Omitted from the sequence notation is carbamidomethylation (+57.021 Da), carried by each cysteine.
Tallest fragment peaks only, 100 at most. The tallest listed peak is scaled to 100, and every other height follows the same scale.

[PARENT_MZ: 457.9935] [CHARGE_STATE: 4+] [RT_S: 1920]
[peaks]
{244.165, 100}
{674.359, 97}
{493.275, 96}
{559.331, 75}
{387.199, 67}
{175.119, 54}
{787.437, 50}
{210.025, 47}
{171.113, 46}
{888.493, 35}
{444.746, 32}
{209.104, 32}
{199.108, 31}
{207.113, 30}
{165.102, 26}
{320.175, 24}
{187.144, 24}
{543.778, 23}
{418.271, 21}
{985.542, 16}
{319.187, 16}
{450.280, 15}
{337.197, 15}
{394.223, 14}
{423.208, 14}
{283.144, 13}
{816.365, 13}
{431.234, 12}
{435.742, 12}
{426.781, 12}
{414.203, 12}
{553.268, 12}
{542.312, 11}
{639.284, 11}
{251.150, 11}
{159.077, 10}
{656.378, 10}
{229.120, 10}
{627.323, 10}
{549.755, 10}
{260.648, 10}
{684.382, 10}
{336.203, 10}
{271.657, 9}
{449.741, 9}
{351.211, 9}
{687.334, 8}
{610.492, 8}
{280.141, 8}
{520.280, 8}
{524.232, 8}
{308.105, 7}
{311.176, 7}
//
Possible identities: {"KAHISFCPTLDQQRK": 0.99}
Mods: only the fixed ones; Chemical formula: C79H129N25O23S; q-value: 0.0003; From protein: Inter-alpha-trypsin inhibitor heavy chain H3 (LOC106582936, A0A1S3P3C3); Species: Salmo salar
Annotation:
559.33: y4+
674.36: y5+
787.44: y6+
394.22: y6++
888.49: y7+
444.75: y7++
985.54: y8+
493.28: y8++
337.20: b3+
450.28: b4+
684.38: b6+
542.31: y4-NH3+
271.66: y4-NH3++
435.74: y7-H2O++
319.19: b3-H2O+
320.18: b3-NH3+
520.28: b5-NH3+
260.65: b5-NH3++
414.20: b7-NH3++
171.11: internal PT-CO
199.11: internal PT
209.10: internal AH
229.12: internal LD
251.15: internal HI
308.11: internal FC

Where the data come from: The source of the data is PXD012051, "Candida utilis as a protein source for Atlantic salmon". Taxonomy: Salmo salar. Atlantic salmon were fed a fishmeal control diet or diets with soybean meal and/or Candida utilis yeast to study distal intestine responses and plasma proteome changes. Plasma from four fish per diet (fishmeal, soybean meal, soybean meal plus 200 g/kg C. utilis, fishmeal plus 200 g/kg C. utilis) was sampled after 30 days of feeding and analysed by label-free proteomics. Plasma diluted to 40 µg protein, in-solution trypsin digestion, ZipTip C18 cleanup; nanoLC on 50 cm Acclaim PepMap C18 coupled to Q Exactive, DDA top-10 HCD, label-free MS1 quantification with MaxQuant. Recorded for this sample: material: blood plasma. The protease here was trypsin. Acquisition instrument: Q Exactive.